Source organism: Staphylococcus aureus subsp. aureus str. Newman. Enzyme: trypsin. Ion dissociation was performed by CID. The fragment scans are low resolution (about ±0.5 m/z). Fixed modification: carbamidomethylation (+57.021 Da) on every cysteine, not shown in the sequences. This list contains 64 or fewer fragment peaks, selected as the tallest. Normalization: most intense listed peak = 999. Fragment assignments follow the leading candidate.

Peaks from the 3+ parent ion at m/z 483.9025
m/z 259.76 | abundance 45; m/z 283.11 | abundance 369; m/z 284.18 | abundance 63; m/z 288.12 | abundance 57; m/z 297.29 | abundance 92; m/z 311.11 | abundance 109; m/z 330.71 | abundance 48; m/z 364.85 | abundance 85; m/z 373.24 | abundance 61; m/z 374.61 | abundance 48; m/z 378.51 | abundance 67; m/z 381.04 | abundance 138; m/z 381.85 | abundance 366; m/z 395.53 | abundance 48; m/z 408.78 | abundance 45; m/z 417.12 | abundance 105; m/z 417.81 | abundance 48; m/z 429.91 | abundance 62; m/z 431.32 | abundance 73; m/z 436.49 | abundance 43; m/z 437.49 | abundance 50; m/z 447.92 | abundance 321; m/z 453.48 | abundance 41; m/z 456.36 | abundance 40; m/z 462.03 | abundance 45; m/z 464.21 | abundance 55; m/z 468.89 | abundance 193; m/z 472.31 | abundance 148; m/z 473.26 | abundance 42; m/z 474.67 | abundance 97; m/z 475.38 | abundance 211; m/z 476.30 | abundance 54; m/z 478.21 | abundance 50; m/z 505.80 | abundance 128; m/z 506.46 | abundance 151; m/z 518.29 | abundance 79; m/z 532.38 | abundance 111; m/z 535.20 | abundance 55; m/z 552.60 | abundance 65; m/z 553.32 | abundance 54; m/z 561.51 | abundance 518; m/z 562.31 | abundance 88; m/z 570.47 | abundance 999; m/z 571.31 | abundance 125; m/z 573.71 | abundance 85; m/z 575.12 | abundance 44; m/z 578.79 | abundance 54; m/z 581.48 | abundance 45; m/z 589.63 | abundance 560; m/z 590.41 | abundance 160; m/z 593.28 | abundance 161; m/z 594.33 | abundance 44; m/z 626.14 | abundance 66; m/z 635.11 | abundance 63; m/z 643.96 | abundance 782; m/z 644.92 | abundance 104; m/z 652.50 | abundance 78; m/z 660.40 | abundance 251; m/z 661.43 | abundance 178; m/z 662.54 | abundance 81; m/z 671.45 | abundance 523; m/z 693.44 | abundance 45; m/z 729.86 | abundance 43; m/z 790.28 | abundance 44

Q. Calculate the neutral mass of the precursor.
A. The value is 1448.686 Da, the product of (m/z − 1.00728) and 3.

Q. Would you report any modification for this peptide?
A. No, there is none to report.

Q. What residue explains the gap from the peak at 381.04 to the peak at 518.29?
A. The difference is 137.25, which corresponds to histidine (H), residue mass 137.06.

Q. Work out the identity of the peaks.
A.
- 381.04: y3
- 518.29: y4
- 660.40: y6
- 330.71: y6++
- 505.80: y9++
- 570.47: y10++
- 643.96: y11++
- 311.11: b2
- 790.28: b6
- 578.79: b10++
- 283.11: a2

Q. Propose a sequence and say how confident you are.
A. YFEHNVAAHSFK
Match confidence: secure, 99%
Alternatives: none

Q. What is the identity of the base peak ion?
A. The ion at m/z 570.47 is y10++, corresponding to the last 10 residues (EHNVAAHSFK), charge 2+.

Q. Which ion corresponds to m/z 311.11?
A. m/z 311.11: b2, the first 2 residues (YF), charge 1+.

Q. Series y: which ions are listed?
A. y3, y4, y6, y9, y10 and y11.

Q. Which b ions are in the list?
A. b2, b6 and b10.